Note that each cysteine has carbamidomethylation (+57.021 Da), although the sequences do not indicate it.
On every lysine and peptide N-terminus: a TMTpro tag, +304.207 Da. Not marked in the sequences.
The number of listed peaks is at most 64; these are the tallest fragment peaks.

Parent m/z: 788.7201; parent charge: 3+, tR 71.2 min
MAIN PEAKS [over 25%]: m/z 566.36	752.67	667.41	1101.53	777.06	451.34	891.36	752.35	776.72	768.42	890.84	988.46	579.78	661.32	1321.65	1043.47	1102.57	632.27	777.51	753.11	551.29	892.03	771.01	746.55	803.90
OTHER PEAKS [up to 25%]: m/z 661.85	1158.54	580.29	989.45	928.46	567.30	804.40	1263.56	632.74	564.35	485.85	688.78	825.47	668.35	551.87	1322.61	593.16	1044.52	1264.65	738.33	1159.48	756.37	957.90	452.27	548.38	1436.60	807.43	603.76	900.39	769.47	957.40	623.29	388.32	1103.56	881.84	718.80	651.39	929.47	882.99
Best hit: CVSSSYLGYDCTTDK, probability 0.99
Chemical formula: C88[13C]14H160N20[15N]4O35S2; Calculated monoisotopic mass: 2363.1270 Da; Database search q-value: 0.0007
Ion assignments: y2 (566.36), y3 (667.41), b7 (1101.53), y1 (451.34), y4 (768.42), b13-H2O^2+ (890.84), b6 (988.46), b8^2+ (579.78), b9^2+ (661.32), b9 (1321.65), y6 (1043.47), b7 isotope (1102.57), y8^2+ (632.27), b7^2+ (551.29), b8 (1158.54), b6 isotope (989.45), y5 (928.46), y2 isotope (567.30), y8 (1263.56), b2 (564.35), y9^2+ (688.78), b5 (825.47), y3 isotope (668.35), b9 isotope (1322.61), y6 isotope (1044.52), y8 isotope (1264.65), b4 (738.33), b8 isotope (1159.48), b14^2+ (957.90), y1 isotope (452.27), y2-H2O (548.38), b10 (1436.60), b5-H2O (807.43), y7^2+ (603.76), y4 isotope (769.47), a3 or y8-H2O^2+ (623.29), b10^2+ (718.80), b3 (651.39), y5 isotope (929.47)

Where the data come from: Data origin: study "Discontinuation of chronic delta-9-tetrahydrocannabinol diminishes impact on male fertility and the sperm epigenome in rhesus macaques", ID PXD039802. The specimen is from Macaca mulatta. Adult male rhesus macaques consumed daily THC edibles with stepwise dose increases, then stopped THC; each animal served as its own control. Seminal fluid was sampled before THC, at moderate and heavy THC doses, and after discontinuation, and compared by TMT quantitative proteomics. The sample: run type: fraction series; material: seminal fluid; mixed conditions: pre-THC, moderate THC, heavy THC and post-discontinuation samples plus pooled reference. Protease used: trypsin. Which instrument? Orbitrap Fusion. The fragment scans are low resolution (about ±0.5 m/z).